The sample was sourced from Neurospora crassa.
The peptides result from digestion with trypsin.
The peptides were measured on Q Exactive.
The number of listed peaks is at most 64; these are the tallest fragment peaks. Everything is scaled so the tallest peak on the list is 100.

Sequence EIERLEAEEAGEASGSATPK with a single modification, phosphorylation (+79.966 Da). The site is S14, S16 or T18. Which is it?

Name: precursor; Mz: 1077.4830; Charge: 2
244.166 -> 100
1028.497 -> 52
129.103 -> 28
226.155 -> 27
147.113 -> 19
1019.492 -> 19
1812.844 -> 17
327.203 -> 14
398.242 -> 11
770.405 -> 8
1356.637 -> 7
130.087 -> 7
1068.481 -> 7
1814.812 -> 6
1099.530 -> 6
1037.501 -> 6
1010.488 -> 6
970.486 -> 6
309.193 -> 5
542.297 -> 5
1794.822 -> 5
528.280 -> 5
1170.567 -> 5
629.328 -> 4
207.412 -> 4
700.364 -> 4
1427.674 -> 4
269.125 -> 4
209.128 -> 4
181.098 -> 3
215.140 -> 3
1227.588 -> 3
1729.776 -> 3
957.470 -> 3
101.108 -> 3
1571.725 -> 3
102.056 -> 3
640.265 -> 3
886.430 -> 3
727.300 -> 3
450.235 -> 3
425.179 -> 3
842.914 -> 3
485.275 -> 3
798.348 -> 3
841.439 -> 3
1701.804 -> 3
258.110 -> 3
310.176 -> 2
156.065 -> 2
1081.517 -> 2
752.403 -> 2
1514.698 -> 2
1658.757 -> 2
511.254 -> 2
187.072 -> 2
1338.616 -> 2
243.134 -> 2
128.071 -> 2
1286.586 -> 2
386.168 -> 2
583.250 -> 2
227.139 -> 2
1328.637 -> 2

y3 at 425.179, b16 at 1658.757 and b17 at 1729.776: consistent with T18, not with S16. On the basis of y6 at 640.265, b15 at 1571.725 and b17 at 1729.776, the site that fits is T18, not S14. The site is T18: EIERLEAEEAGEASGSAT(ph)PK.

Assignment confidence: 0.99
Peak assignments: Imm-K (101.108), a1 (102.056), y1-H2O (129.103), y1-NH3 (130.087), y1 (147.113), internal GE (187.072), a2 (215.140), y2-H2O (226.155), y2-NH3 (227.139), b2 (243.134), y2 (244.166), internal EAG (258.110), y3-H3PO4 (327.203), y4-H3PO4 (398.242), y3 (425.179), y5-H3PO4 (485.275), b4-NH3 (511.254), b4 (528.280), y6-H3PO4 (542.297), y5 (583.250), y7-H3PO4 (629.328), y6 (640.265), y8-H3PO4 (700.364), y7 (727.300), b6-H2O (752.403), b6 (770.405), y8 (798.348), b7 (841.439), y17-H3PO4 2+ (842.914), y10-H3PO4 (886.430), y11-H3PO4 (957.470), b8 (970.486), prec-H3PO4 2+ (1028.497), prec-H2O 2+ (1068.481), b9-H2O (1081.517), b9 (1099.530), b10 (1170.567), b11 (1227.588), y14-H3PO4 (1286.586), a12 (1328.637), b12-H2O (1338.616), b12 (1356.637), b13 (1427.674), b14 (1514.698), b15 (1571.725), b16 (1658.757), a17 (1701.804), b17 (1729.776), b18-H3PO4 (1812.844)